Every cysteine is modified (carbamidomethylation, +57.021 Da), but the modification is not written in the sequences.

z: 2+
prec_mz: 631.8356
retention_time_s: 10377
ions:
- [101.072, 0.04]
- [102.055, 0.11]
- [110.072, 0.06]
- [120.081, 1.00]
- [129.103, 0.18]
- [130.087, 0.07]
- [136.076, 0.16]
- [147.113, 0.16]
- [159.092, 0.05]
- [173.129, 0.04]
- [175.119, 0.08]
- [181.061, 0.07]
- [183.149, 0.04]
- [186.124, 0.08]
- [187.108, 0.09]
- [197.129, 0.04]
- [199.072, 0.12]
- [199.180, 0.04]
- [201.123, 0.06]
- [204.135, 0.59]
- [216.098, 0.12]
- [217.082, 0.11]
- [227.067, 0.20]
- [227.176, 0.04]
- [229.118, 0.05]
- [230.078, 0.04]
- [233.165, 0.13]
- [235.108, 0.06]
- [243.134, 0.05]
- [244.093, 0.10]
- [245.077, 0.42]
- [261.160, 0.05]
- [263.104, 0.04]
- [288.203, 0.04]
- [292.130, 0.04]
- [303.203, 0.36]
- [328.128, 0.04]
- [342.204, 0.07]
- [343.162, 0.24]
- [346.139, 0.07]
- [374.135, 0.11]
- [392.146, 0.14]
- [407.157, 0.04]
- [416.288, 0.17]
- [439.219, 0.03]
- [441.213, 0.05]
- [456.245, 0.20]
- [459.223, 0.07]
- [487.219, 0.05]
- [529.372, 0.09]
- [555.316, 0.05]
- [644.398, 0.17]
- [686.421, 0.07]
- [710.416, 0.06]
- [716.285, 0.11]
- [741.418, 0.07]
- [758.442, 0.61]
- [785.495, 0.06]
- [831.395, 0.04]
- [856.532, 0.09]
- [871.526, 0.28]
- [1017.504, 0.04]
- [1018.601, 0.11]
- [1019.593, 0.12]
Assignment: EDFLNDLLVGK
Conf.: secure
Also possible: none
Modified residues: none; Elemental formula: C57H91N13O19; Calculated monoisotopic mass: 1261.6554 Da; Error: +1.0 ppm; Bonds covered: 9 of 10; From protein: GATOR2 complex protein WDR59 (WDR59, Q5ZLG9); Protein positions: 370-380; Order not fixed by the main ion series: E1-D2
Fragment annotation:
147.11	y1+
204.14	y2+
303.20	y3+
416.29	y4+
529.37	y5+
644.40	y6+
758.44	y7+
871.53	y8+
1018.60	y9+
245.08	b2+
392.15	b3+
129.10	y1-H2O+
130.09	y1-NH3+
186.12	y2-H2O+
187.11	y2-NH3+
741.42	y7-NH3+
227.07	b2-H2O+
374.14	b3-H2O+
487.22	b4-H2O+
716.29	b6-H2O+
102.06	a1+
217.08	a2+
199.18	LL-CO internal
201.12	DL-CO internal
227.18	LL internal
229.12	DL internal
230.08	ND internal
233.17	FL-CO internal
235.11	DF-CO internal
261.16	FL internal
263.10	DF internal
342.20	DLL internal
343.16	LND internal
456.25	LNDL internal
120.08	imm. F

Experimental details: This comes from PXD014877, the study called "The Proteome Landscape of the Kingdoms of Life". Sample details: organism: Gallus gallus; fraction: high-pH fraction 7. Enzyme: trypsin. The instrument in this experiment was Q Exactive; ions were fragmented by HCD.